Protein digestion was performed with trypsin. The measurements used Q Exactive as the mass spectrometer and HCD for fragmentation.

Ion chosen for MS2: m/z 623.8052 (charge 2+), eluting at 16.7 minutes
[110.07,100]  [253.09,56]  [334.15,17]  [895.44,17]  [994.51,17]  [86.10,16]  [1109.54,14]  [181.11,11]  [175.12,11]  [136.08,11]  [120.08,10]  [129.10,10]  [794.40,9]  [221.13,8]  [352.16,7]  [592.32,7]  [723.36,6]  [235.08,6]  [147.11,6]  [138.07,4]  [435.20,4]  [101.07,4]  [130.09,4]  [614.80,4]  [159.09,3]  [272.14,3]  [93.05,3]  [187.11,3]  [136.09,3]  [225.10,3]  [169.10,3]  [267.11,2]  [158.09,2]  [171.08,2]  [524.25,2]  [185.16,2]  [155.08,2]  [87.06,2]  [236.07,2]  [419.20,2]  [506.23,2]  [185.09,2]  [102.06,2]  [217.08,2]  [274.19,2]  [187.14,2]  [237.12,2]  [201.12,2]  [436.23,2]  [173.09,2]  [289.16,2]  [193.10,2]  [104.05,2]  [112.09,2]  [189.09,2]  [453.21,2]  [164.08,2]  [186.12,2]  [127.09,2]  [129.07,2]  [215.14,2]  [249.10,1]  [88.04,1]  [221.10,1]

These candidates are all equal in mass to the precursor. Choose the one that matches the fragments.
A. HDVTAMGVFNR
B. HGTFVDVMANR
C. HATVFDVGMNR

HDVTAMGVFNR (A).

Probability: 0.99
Peak identities: 87.06 immonium N; 88.04 immonium D; 104.05 immonium M; 110.07 immonium H; 112.09 immonium R-NH3; 120.08 immonium F; 155.08 internal-TA-H2O; 158.09 y(1)-NH3; 173.09 internal-TA; 175.12 y(1); 201.12 internal-VT; 225.10 a(2); 235.08 b(2)-H2O; 253.09 b(2); 272.14 y(2)-NH3; 289.16 y(2); 334.15 b(3)-H2O; 352.16 b(3); 419.20 y(3)-NH3; 435.20 b(4)-H2O; 436.23 y(3); 453.21 b(4); 506.23 b(5)-H2O; 524.25 b(5); 592.32 y(5); 614.80 prec-H2O 2+; 723.36 y(6); 794.40 y(7); 895.44 y(8); 994.51 y(9); 1109.54 y(10)